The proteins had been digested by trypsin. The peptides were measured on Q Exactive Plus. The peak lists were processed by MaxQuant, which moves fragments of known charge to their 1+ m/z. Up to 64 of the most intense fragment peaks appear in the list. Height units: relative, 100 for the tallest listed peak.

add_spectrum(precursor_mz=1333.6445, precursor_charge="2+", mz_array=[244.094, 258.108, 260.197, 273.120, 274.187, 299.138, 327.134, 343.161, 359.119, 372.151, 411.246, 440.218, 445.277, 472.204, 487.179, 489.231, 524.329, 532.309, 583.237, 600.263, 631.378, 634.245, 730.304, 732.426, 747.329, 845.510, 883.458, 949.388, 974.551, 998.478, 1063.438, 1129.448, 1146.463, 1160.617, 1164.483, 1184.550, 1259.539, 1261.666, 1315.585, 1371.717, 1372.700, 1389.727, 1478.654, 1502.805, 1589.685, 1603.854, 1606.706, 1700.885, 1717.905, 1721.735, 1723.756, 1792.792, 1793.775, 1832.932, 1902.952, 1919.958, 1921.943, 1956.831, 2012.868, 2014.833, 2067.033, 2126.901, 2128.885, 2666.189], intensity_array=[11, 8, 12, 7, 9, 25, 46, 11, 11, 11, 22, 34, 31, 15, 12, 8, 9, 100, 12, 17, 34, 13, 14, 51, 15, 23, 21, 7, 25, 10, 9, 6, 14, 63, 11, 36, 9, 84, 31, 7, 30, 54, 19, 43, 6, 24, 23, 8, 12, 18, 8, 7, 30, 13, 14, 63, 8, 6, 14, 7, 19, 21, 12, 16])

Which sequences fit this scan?
IDNEQFSDNTLQTGEELTVSGQLK
Match confidence: near certain

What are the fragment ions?
internal NE at 244.094 | internal EQ at 258.108 | y2 at 260.197 | internal SGQ at 273.120 | b3 at 343.161 | internal DNE at 359.119 | internal NEQ at 372.151 | y4 at 445.277 | b4 at 472.204 | internal DNEQ at 487.179 | y5 at 532.309 | b5-NH3 at 583.237 | b5 at 600.263 | y6 at 631.378 | b6-NH3 at 730.304 | y7 at 732.426 | b6 at 747.329 | y8 at 845.510 | b8 at 949.388 | y9 at 974.551 | b9 at 1063.438 | b10-H2O at 1146.463 | y11 at 1160.617 | b10 at 1164.483 | y12 at 1261.666 | y13-H2O at 1371.717 | y13-NH3 at 1372.700 | y13 at 1389.727 | y14 at 1502.805 | y15 at 1603.854 | y16-NH3 at 1700.885 | y16 at 1717.905 | y17 at 1832.932 | y18 at 1919.958 | y19 at 2067.033

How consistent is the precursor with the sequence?
The error is +1.0 ppm relative to the theoretical m/z of 1333.6432.

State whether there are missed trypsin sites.
None.

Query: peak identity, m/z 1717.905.
Ion: y16. m/z: 1717.905. Corresponds to the last 16 residues (NTLQTGEELTVSGQLK), charge 1+.

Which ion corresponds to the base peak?
That's y5 at m/z 532.309, in other words the last 5 residues (SGQLK), charge 1+.